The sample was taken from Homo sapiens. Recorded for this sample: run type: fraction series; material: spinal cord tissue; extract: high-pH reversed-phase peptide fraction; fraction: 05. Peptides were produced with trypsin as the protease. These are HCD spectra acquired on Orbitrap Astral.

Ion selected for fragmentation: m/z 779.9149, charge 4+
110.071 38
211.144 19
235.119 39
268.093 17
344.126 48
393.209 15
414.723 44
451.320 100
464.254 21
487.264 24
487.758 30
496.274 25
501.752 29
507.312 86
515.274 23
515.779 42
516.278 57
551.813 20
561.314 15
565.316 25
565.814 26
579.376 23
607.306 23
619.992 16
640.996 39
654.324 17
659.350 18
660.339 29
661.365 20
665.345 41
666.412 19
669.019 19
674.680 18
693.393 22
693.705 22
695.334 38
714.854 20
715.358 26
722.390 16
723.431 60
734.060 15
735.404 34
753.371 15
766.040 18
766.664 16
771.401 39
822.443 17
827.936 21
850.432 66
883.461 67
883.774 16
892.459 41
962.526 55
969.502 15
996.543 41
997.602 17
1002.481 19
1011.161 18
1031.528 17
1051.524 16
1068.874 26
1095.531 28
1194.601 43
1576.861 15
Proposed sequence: [+304.2071]-TTPMDSTGVPHILEHTVLC[+57.0215]GSQK[+304.2071] (confident)
Modifications: a TMTpro tag on the N-terminus, carbamidomethylation on C19 and a TMTpro tag on K23; Precursor error: +0.4 ppm; Backbone bonds with an ion: 18 of 22; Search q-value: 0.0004; From protein: Presequence protease, mitochondrial (PITRM1, Q5JRX3); Protein positions: 94-116; Organism: Homo sapiens; Neutral mass: 3115.630 Da; Stretches of unproven order: T1-T2, P3-M4, S6-T7, P10-H11
Annotation: imm(H) at 110.07; int(PH) at 235.12; int(PMD) at 344.13; y1 at 451.32; b2 at 507.31; y2 at 579.38; b15^3 at 641.00; y3 at 666.41; b16^3 at 674.68; y16^3 at 693.71; b11^2 at 714.85; b11^2 M+1 at 715.36; y4 at 723.43; b4 at 735.40; b12^2 at 771.40; b13^2 at 827.94; b5 at 850.43; y5 at 883.46; b14^2 at 892.46; y6 at 996.54; b8 at 1095.53; b9 at 1194.60